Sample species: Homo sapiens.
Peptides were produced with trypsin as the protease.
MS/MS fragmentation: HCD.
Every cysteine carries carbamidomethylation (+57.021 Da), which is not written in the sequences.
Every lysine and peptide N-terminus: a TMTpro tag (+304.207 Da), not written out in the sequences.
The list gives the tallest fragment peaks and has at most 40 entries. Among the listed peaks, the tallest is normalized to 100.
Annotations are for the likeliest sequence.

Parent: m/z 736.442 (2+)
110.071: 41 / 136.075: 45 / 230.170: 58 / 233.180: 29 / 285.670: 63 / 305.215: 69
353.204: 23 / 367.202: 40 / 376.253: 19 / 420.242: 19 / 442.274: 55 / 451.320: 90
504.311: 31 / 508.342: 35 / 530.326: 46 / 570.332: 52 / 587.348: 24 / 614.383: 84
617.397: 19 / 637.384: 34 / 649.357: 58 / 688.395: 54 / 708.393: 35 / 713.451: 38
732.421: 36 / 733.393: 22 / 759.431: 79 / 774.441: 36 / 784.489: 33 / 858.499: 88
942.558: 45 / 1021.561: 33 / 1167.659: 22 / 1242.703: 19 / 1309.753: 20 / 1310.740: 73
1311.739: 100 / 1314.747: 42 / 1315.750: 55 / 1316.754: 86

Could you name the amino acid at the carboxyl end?
Lysine, i.e. K.

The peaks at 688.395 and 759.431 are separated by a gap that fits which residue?
Subtraction gives 71.036, which matches the residue mass of alanine (A) (71.037).

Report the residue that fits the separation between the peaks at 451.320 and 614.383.
The gap comes to 163.063. The residue that fits is tyrosine (Y), residue mass 163.063.

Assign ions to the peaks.
y1 +K = 451.320, y2 +Y = 614.383, y3 +V = 713.451, y4 +A = 784.489, y6 +GT = 942.558, b2 +PQ = 530.326, b3 +G = 587.348, b4 +T = 688.395, b5 +A = 759.431, b6 +V = 858.499, b7 +Y = 1021.561, imm Y = 136.075, tag ion = 305.215

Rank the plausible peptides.
PQGTAVYK
Assignment confidence: 0.99
Could also be: n/a

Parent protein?
Inosine-5'-monophosphate dehydrogenase 1 (IMPDH1, P20839), residues 342 to 349.

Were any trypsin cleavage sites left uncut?
No site was missed.

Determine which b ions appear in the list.
b2, b3, b4, b5, b6 and b7.